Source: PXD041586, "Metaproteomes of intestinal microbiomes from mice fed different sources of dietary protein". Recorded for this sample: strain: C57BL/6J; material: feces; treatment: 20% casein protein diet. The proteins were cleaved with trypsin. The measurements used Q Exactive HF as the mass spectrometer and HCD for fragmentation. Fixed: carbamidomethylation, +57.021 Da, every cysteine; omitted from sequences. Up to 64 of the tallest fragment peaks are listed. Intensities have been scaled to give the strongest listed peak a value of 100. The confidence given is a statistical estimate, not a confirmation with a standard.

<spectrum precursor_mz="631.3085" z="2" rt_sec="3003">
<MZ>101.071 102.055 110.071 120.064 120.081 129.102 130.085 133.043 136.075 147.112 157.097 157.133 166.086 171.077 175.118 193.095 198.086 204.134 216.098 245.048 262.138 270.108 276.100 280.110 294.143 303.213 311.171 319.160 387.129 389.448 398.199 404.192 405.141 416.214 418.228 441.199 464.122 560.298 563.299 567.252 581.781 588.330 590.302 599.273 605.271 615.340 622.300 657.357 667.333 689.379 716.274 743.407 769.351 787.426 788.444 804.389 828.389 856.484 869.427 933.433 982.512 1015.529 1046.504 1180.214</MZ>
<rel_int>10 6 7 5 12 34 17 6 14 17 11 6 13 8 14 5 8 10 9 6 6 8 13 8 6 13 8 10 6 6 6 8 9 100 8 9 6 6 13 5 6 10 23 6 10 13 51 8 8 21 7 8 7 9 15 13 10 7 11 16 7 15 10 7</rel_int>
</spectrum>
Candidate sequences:
* QSIEM[Oxidation]QLPGDK 0.99
Mods: oxidation on M5
Chemical formula: C52H88N14O20S
Calculated mass: 1260.6020 Da
Error: +0.4 ppm
Share of listed intensity explained: 51%
Backbone bonds with an ion: 8 of 10
Neutral mass: 1260.602 Da
Order not shown by the fragments: Q1-S2, Q6-L7
Fragment annotation: {"y1": 147.112, "y2": 262.138, "y3": 319.160, "y4": 416.214, "y6": 657.357, "y7": 804.389, "y8": 933.433, "y9": 1046.504, "b2": 216.098, "y1-18": 129.102, "y1-17": 130.085, "y4-18": 398.199, "y9-64": 982.512, "b2-18": 198.086, "b3-18": 311.171, "b4-17": 441.199, "b7-18": 828.389, "a1": 101.071, "parent-18^2+": 622.300, "int(PGD)": 270.108, "int(M[Oxidation]Q)": 276.100, "int(EM[Oxidation]Q-18)": 387.129, "int(EM[Oxidation]Q)": 405.141, "imm E": 102.055}